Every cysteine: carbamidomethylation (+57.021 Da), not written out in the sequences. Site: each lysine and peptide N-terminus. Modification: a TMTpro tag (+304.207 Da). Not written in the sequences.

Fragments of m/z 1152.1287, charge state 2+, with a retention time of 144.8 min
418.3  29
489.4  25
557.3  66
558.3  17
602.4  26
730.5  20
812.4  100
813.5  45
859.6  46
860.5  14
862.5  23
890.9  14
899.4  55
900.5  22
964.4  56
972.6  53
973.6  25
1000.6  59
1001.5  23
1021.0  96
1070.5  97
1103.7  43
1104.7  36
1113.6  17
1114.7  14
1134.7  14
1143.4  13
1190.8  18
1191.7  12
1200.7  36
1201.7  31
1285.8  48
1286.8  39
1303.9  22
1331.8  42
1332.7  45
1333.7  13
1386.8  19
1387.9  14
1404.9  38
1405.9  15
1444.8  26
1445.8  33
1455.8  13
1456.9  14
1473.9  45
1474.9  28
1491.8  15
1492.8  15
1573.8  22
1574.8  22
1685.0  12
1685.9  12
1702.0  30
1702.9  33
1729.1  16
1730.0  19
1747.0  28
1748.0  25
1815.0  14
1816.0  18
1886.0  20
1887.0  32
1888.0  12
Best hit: LAIQEIMSLTSPSAPPTSR [0.99]
Formula: C94[13C]7H172N24[15N]2O32S
Bonds covered: 12 of 18
Order taken from the database: P12-A14, P15-R19
Fragment matches:
m/z 418.3: b1
m/z 489.4: b2
m/z 557.3: y5
m/z 558.3: y5 13C
m/z 602.4: b3
m/z 730.5: b4
m/z 812.4: y8
m/z 813.5: y8 13C
m/z 859.6: b5
m/z 860.5: b5 13C
m/z 899.4: y9
m/z 900.5: y9 13C
m/z 972.6: b6
m/z 973.6: b6 13C
m/z 1000.6: y10
m/z 1001.5: y10 13C
m/z 1103.7: b7
m/z 1104.7: b7 13C
m/z 1113.6: y11
m/z 1114.7: y11 13C
m/z 1143.4: p-H2O²⁺
m/z 1190.8: b8
m/z 1191.7: b8 13C
m/z 1200.7: y12
m/z 1201.7: y12 13C
m/z 1285.8: b9-H2O
m/z 1286.8: b9-H2O 13C
m/z 1303.9: b9
m/z 1331.8: y13
m/z 1386.8: b10-H2O
m/z 1404.9: b10
m/z 1405.9: b10 13C
m/z 1444.8: y14
m/z 1473.9: b11-H2O
m/z 1491.8: b11
m/z 1492.8: b11 13C
m/z 1573.8: y15
m/z 1574.8: y15 13C
m/z 1702.0: y16
m/z 1702.9: y16 13C
m/z 1729.1: b14-H2O
m/z 1730.0: b14-NH3
m/z 1747.0: b14
m/z 1748.0: b14 13C
m/z 1815.0: y17
m/z 1886.0: y18

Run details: The biological source of the sample is Homo sapiens. Protein cleavage by trypsin. Spectra were acquired by CID fragmentation; the instrument was Orbitrap Fusion. Expect fragment mass errors of up to 0.5 m/z.